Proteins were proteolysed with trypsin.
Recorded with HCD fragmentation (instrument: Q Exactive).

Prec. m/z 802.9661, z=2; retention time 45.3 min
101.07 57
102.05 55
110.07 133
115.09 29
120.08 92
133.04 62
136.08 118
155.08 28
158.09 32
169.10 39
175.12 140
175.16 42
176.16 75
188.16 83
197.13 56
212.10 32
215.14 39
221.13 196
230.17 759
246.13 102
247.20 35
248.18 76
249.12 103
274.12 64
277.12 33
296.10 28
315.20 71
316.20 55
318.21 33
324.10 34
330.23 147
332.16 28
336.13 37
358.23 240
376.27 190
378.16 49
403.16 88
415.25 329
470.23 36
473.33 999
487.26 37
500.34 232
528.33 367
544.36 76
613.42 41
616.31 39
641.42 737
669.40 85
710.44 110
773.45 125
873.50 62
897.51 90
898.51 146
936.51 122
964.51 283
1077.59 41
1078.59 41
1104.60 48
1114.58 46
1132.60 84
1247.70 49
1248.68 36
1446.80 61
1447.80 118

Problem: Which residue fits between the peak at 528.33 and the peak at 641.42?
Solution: For a gap of 113.09, the match is leucine or isoleucine (L/I), with residue mass 113.08.

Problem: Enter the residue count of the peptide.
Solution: A total of 10 residues.

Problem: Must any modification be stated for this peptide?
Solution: Yes, the peptide bears a TMT 6/10/11-plex tag on the N-terminus, carbamidomethylation on C5 and a TMT 6/10/11-plex tag on K10.

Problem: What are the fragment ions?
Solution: 376.27 is y1; 473.33 is y2; 544.36 is y3; 1077.59 is y7; 1247.70 is y9; 358.23 is b1; 415.25 is b2; 528.33 is b3; 641.42 is b4; 964.51 is b6; 1132.60 is b8; 1114.58 is b8-H2O; 330.23 is a1; 500.34 is a3; 613.42 is a4; 936.51 is a6; 1104.60 is a8; 169.10 is internal PA; 246.13 is internal LC(cam)-CO; 274.12 is internal LC(cam); 296.10 is internal C(cam)Y-CO; 324.10 is internal C(cam)Y; 332.16 is internal YPA; 101.07 is immonium Q; 133.04 is immonium C(cam); 136.08 is immonium Y; 230.17 is cleaved tag; 1078.59 is y7 M+1

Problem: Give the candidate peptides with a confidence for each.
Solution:
* (tmt)-QGILC(cam)YPAPK(tmt): 0.99